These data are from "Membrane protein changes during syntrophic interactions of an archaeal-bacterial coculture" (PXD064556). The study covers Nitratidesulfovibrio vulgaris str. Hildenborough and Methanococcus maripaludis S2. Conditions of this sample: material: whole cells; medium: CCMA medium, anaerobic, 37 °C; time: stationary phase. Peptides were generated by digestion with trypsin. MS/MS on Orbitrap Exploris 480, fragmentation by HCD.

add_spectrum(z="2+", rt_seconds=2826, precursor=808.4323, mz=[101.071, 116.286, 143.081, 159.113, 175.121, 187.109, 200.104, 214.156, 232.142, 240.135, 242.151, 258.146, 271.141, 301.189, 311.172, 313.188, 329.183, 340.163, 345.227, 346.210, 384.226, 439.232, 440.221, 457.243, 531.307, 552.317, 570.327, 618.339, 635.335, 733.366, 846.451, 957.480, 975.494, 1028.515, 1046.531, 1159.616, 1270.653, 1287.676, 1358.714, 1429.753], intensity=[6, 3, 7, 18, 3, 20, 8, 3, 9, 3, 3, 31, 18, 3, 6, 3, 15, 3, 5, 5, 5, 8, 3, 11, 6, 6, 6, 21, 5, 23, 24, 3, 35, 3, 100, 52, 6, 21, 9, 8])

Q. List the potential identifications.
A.
1. SVAAQIAELDSWLGR, confident

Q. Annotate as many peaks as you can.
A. y1 = 175.121, y2 = 232.142, y3 = 345.227, y4 = 531.307, y5 = 618.339, y6 = 733.366, y7 = 846.451, y8 = 975.494, y9 = 1046.531, y10 = 1159.616, y11 = 1287.676, y12 = 1358.714, y13 = 1429.753, b2 = 187.109, b3 = 258.146, b4 = 329.183, b5 = 457.243, b6 = 570.327, y8-H2O = 957.480, y9-H2O = 1028.515, y11-NH3 = 1270.653, y11-H2O²⁺ = 635.335, b3-H2O = 240.135, b4-H2O = 311.172, b5-H2O = 439.232, b5-NH3 = 440.221, b6-H2O = 552.317, a2 = 159.113, a4 = 301.189, int AA = 143.081, int AQ = 200.104, int QI-CO = 214.156, int QI = 242.151, int AAQ = 271.141, int AQI = 313.188, int AAQI = 384.226, imm Q = 101.071

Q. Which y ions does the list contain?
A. y1, y2, y3, y4, y5, y6, y7, y8, y9, y10, y11, y12 and y13.

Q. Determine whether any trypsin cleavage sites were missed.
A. None present.

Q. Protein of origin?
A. Argininosuccinate lyase (argH, Q72D36, Nitratidesulfovibrio vulgaris), residues 446 to 460.